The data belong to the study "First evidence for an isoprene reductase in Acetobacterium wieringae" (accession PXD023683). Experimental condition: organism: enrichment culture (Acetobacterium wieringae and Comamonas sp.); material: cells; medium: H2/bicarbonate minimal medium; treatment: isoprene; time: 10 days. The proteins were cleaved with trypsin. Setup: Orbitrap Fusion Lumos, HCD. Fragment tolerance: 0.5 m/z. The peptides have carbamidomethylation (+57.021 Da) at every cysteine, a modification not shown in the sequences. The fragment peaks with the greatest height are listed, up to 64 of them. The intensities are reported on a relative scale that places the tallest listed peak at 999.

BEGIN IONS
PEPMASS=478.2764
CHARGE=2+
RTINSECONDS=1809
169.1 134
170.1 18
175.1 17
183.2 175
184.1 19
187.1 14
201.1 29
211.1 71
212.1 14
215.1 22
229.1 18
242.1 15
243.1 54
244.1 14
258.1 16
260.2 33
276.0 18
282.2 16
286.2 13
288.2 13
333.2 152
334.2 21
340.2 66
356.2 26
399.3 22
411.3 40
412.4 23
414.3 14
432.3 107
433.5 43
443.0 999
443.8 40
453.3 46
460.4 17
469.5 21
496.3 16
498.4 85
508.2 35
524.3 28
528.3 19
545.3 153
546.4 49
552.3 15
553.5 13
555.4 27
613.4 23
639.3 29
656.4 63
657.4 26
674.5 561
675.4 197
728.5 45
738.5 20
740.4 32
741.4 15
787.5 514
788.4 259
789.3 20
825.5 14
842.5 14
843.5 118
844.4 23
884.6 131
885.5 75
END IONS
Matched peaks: y3 +GEK 333.2, y4 +V 432.3, y5 +L 545.3, y6 +E 674.5, y7 +I 787.5, y8 +P 884.6, y8^2+ 443.0, b2 +AP 169.1, b4 +IE 411.3, b5 +L 524.3, y6-H2O 656.4, prec-H2O^2+ 469.5, y5 13C 546.4, y6 13C 675.4, y7 13C 788.4, y8 13C 885.5
Top hit: APIELVGEK
Estimated probability: 0.99
Molecular formula: C43H74N10O14
Error: -0.4 ppm
Share of listed intensity explained: 70%
Observed mass: 954.538 Da
Order taken from the database: G7-K9